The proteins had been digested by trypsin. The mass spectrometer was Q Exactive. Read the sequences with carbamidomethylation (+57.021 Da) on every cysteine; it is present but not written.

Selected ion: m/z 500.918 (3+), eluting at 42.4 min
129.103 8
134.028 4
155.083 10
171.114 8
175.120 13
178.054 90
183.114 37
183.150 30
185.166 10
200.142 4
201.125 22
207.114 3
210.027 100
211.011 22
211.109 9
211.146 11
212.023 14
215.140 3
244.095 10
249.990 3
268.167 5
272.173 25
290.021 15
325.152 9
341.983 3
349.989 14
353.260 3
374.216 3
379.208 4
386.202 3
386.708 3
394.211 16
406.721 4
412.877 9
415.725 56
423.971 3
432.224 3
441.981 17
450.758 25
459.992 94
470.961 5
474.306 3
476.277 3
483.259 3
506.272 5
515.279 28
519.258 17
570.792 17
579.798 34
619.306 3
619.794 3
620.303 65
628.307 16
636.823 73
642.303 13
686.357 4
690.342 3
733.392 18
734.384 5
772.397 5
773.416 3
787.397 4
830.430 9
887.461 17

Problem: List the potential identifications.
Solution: EVNEEIRQEQAR 99%

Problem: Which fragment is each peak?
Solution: y1 (175.120); y3 (374.216); y6 2+ (394.211); y7 2+ (450.758); y8 2+ (515.279); y9 2+ (579.798); y10 2+ (636.823); y11 2+ (686.357); b10 2+ (628.307); y8-H2O 2+ (506.272); y9-H2O 2+ (570.792); b2-H2O (211.109); b3-H2O (325.152); b10-NH3 2+ (619.794); a2 (201.125)

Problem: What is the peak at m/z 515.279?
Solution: m/z 515.279 = y8 2+; the last 8 residues (EIRQEQAR), charge 2+.